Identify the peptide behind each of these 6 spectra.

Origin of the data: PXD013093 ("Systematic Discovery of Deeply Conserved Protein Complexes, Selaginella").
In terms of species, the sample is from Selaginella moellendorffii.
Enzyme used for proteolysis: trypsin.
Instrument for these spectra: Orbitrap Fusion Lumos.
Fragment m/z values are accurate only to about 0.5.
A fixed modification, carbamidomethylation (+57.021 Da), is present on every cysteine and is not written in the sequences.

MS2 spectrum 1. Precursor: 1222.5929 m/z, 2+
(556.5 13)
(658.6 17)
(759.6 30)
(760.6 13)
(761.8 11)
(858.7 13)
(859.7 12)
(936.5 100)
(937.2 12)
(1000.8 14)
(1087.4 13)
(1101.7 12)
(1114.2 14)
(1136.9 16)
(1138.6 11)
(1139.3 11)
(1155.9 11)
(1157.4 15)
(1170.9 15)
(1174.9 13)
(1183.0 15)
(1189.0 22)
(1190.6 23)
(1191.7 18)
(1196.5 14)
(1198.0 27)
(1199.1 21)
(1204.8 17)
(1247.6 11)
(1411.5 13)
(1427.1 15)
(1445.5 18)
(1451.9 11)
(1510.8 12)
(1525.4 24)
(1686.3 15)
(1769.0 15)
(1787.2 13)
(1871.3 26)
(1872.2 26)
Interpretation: TLGSSQPPSSNDASDAAVTPAAPFR
How sure: 90%
Molecular formula: C103H162N30O39
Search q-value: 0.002
Neutral mass: 2443.171 Da
Order not fixed by the main ion series: T1-G3, S4-D15, P20-R25
Ion assignments:
(556.5 13) (b6-H2O)
(658.6 17) (y6)
(759.6 30) (y7)
(760.6 13) (y7+i)
(761.8 11) (?)
(858.7 13) (y8)
(859.7 12) (?)
(936.5 100) (?)
(937.2 12) (?)
(1000.8 14) (y10)
(1087.4 13) (y22(2+))
(1101.7 12) (?)
(1114.2 14) (?)
(1136.9 16) (?)
(1138.6 11) (?)
(1139.3 11) (?)
(1155.9 11) (?)
(1157.4 15) (?)
(1170.9 15) (?)
(1174.9 13) (?)
(1183.0 15) (?)
(1189.0 22) (?)
(1190.6 23) (?)
(1191.7 18) (?)
(1196.5 14) (?)
(1198.0 27) (?)
(1199.1 21) (?)
(1204.8 17) (?)
(1247.6 11) (?)
(1411.5 13) (?)
(1427.1 15) (?)
(1445.5 18) (?)
(1451.9 11) (?)
(1510.8 12) (?)
(1525.4 24) (?)
(1686.3 15) (?)
(1769.0 15) (b19-H2O)
(1787.2 13) (?)
(1871.3 26) (?)
(1872.2 26) (?)

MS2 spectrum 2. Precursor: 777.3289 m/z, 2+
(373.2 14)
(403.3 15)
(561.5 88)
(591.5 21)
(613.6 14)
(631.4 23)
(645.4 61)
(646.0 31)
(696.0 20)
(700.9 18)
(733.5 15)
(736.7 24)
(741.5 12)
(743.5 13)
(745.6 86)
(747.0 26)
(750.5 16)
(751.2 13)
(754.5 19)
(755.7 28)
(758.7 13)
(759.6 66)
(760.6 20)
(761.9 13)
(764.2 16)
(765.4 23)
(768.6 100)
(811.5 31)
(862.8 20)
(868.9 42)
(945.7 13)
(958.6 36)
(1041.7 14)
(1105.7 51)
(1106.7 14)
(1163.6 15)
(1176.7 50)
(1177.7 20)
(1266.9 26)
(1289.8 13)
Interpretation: YTLAM[Oxidation]M[Oxidation]GYAEEDK
How sure: 99%
Molecular formula: C66H100N14O25S2
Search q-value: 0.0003
Neutral mass: 1552.643 Da
Order not fixed by the main ion series: A9-E10, E11-K13
Ion assignments:
(373.2 14) (?)
(403.3 15) (?)
(561.5 88) (?)
(591.5 21) (y5)
(613.6 14) (?)
(631.4 23) (?)
(645.4 61) (y11(2+))
(646.0 31) (?)
(696.0 20) (y12(2+))
(700.9 18) (?)
(733.5 15) (?)
(736.7 24) (?)
(741.5 12) (?)
(743.5 13) (b6)
(745.6 86) (?)
(747.0 26) (?)
(750.5 16) (?)
(751.2 13) (?)
(754.5 19) (y6)
(755.7 28) (?)
(758.7 13) (?)
(759.6 66) (?)
(760.6 20) (?)
(761.9 13) (?)
(764.2 16) (?)
(765.4 23) (?)
(768.6 100) (prec-H2O(2+))
(811.5 31) (y7)
(862.8 20) (?)
(868.9 42) (?)
(945.7 13) (?)
(958.6 36) (y8)
(1041.7 14) (?)
(1105.7 51) (y9)
(1106.7 14) (y9+i)
(1163.6 15) (b10)
(1176.7 50) (y10)
(1177.7 20) (y10+i)
(1266.9 26) (?)
(1289.8 13) (y11)

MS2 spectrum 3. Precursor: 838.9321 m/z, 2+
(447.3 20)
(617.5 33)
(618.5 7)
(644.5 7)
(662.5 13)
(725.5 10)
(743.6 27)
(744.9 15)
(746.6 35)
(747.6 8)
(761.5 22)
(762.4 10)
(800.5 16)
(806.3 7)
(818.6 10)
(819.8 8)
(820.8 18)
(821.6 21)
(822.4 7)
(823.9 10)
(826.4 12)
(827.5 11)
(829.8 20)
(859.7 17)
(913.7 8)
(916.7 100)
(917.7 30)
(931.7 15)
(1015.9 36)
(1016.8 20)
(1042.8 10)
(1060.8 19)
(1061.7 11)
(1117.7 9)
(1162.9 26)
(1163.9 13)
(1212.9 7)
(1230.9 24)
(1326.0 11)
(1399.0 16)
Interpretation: STYYFVGLEGISVGGK
How sure: 99%
Molecular formula: C78H117N17O24
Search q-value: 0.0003
Protein: nepenthesin (SELMODRAFT_64201, D8QRR7)
Neutral mass: 1675.850 Da
Order not fixed by the main ion series: S1-Y3, S12-K16
Ion assignments:
(447.3 20) (y5)
(617.5 33) (y7)
(618.5 7) (y7+i)
(644.5 7) (b5-H2O)
(662.5 13) (b5)
(725.5 10) (?)
(743.6 27) (b6-H2O)
(744.9 15) (?)
(746.6 35) (y8)
(747.6 8) (y8+i)
(761.5 22) (b6)
(762.4 10) (b6+i)
(800.5 16) (b7-H2O)
(806.3 7) (?)
(818.6 10) (b7)
(819.8 8) (?)
(820.8 18) (?)
(821.6 21) (?)
(822.4 7) (?)
(823.9 10) (?)
(826.4 12) (?)
(827.5 11) (?)
(829.8 20) (?)
(859.7 17) (y9)
(913.7 8) (b8-H2O)
(916.7 100) (y10)
(917.7 30) (y10+i)
(931.7 15) (b8)
(1015.9 36) (y11)
(1016.8 20) (y11+i)
(1042.8 10) (b9-H2O)
(1060.8 19) (b9)
(1061.7 11) (b9+i)
(1117.7 9) (b10)
(1162.9 26) (y12)
(1163.9 13) (y12+i)
(1212.9 7) (b11-H2O)
(1230.9 24) (b11)
(1326.0 11) (y13)
(1399.0 16) (b13-H2O)

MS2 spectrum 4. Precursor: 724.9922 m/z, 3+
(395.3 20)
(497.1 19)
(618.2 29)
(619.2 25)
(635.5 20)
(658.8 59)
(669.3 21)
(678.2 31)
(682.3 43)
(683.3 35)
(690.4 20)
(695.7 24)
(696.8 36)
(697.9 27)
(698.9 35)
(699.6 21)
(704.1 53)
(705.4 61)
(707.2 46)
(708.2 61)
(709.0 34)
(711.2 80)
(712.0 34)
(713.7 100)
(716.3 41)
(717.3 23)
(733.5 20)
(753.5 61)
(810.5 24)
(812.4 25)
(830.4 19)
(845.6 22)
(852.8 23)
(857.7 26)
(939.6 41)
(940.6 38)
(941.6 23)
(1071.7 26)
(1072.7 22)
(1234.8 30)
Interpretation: SPATNPELNM[Oxidation]YWADATM[Oxidation]TK
How sure: 90%
Molecular formula: C93H141N23O33S2
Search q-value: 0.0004
Neutral mass: 2171.955 Da
Order not fixed by the main ion series: S1-L8, N9-M10, A13-T16, M17-K19
Ion assignments:
(395.3 20) (y3)
(497.1 19) (?)
(618.2 29) (b11(2+))
(619.2 25) (?)
(635.5 20) (?)
(658.8 59) (?)
(669.3 21) (?)
(678.2 31) (?)
(682.3 43) (y6 or y11(2+))
(683.3 35) (?)
(690.4 20) (?)
(695.7 24) (?)
(696.8 36) (?)
(697.9 27) (?)
(698.9 35) (?)
(699.6 21) (?)
(704.1 53) (?)
(705.4 61) (?)
(707.2 46) (?)
(708.2 61) (?)
(709.0 34) (?)
(711.2 80) (b12(2+))
(712.0 34) (?)
(713.7 100) (?)
(716.3 41) (?)
(717.3 23) (?)
(733.5 20) (?)
(753.5 61) (y7)
(810.5 24) (b8)
(812.4 25) (?)
(830.4 19) (?)
(845.6 22) (?)
(852.8 23) (?)
(857.7 26) (?)
(939.6 41) (y8)
(940.6 38) (?)
(941.6 23) (?)
(1071.7 26) (b10)
(1072.7 22) (?)
(1234.8 30) (b11)

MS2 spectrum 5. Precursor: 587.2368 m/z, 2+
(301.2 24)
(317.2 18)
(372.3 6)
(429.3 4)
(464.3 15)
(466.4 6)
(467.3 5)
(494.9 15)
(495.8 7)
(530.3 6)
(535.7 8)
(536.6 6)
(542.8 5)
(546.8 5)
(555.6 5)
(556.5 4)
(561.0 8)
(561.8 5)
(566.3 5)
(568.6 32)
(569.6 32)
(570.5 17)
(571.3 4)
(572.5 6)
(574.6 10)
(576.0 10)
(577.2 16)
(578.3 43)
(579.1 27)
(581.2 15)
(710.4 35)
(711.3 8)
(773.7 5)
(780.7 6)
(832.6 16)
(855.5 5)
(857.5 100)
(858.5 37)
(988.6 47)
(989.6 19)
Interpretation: NAMFEDM[Oxidation]GSR
How sure: 99%
Molecular formula: C46H72N14O18S2
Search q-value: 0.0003
Neutral mass: 1172.459 Da
Order not fixed by the main ion series: G8-R10
Ion assignments:
(301.2 24) (y3-H2O)
(317.2 18) (b3)
(372.3 6) (?)
(429.3 4) (y7(2+))
(464.3 15) (b4)
(466.4 6) (y4)
(467.3 5) (?)
(494.9 15) (y8(2+))
(495.8 7) (?)
(530.3 6) (y9(2+))
(535.7 8) (?)
(536.6 6) (?)
(542.8 5) (?)
(546.8 5) (?)
(555.6 5) (?)
(556.5 4) (?)
(561.0 8) (?)
(561.8 5) (?)
(566.3 5) (?)
(568.6 32) (?)
(569.6 32) (?)
(570.5 17) (?)
(571.3 4) (?)
(572.5 6) (?)
(574.6 10) (?)
(576.0 10) (?)
(577.2 16) (?)
(578.3 43) (prec-H2O(2+))
(579.1 27) (?)
(581.2 15) (y5)
(710.4 35) (y6)
(711.3 8) (y6+i)
(773.7 5) (?)
(780.7 6) (?)
(832.6 16) (?)
(855.5 5) (b7)
(857.5 100) (y7)
(858.5 37) (y7+i)
(988.6 47) (y8)
(989.6 19) (y8+i)

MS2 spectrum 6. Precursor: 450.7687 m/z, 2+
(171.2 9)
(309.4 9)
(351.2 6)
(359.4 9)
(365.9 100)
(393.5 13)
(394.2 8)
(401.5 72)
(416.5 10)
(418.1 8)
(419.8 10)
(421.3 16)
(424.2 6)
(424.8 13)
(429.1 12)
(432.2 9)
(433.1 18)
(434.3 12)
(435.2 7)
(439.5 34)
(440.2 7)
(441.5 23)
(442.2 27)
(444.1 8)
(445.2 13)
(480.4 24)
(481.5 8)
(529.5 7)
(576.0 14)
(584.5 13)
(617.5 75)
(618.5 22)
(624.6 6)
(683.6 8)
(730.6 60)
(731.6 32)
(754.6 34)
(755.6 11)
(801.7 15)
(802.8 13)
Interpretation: VAIHYVAK
How sure: 99%
Molecular formula: C43H69N11O10
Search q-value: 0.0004
Protein: peptidylprolyl isomerase (SELMODRAFT_75290, D8QQC8)
Neutral mass: 899.523 Da
Order not fixed by the main ion series: none
Ion assignments:
(171.2 9) (b2)
(309.4 9) (y5(2+))
(351.2 6) (?)
(359.4 9) (?)
(365.9 100) (y6(2+))
(393.5 13) (?)
(394.2 8) (?)
(401.5 72) (y7(2+))
(416.5 10) (?)
(418.1 8) (?)
(419.8 10) (?)
(421.3 16) (b4)
(424.2 6) (?)
(424.8 13) (?)
(429.1 12) (?)
(432.2 9) (?)
(433.1 18) (?)
(434.3 12) (?)
(435.2 7) (?)
(439.5 34) (?)
(440.2 7) (?)
(441.5 23) (?)
(442.2 27) (?)
(444.1 8) (?)
(445.2 13) (?)
(480.4 24) (y4)
(481.5 8) (y4+i)
(529.5 7) (?)
(576.0 14) (?)
(584.5 13) (b5)
(617.5 75) (y5)
(618.5 22) (y5+i)
(624.6 6) (?)
(683.6 8) (b6)
(730.6 60) (y6)
(731.6 32) (y6+i)
(754.6 34) (b7)
(755.6 11) (b7+i)
(801.7 15) (y7)
(802.8 13) (?)